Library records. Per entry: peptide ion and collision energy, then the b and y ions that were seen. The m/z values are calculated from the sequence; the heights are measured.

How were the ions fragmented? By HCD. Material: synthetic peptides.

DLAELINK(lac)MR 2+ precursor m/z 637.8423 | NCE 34
229.118 = 100 (b2)
733.403 = 82 (y5)
620.318 = 69 (y4)
846.487 = 64 (y6)
1046.566 = 60 (y8)
975.529 = 47 (y7)
300.155 = 41 (b3)
175.119 = 29 (y1)
429.198 = 20 (b4)
306.159 = 13 (y2)
506.276 = 12 (y3)
542.282 = 9 (b5)

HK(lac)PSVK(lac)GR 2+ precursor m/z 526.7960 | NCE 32
715.410 = 100 (y6)
338.182 = 60 (b2)
915.526 = 12 (y7)
458.267 = 5 (y7++)
175.119 = 5 (y1)
618.357 = 2 (y5)
358.208 = 1 (y6++)
232.140 = 1 (y2)
432.257 = 1 (y3)
531.325 = 1 (y4)
266.166 = 1 (y4++)
435.235 = 1 (b3)
821.452 = 1 (b6)

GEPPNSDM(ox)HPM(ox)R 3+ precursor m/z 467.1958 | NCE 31
558.732 = 100 (y9++)
607.258 = 85 (y10++)
187.071 = 59 (b2)
419.207 = 34 (y3)
352.154 = 21 (y5++)
278.637 = 19 (y4++)
322.154 = 13 (y2)
556.266 = 12 (y4)
210.107 = 12 (y3++)
175.119 = 11 (y1)
1019.403 = 10 (y8)
453.184 = 7 (y7++)
703.301 = 7 (y5)
284.124 = 4 (b3)
409.668 = 4 (y6++)
1116.456 = 2 (y9)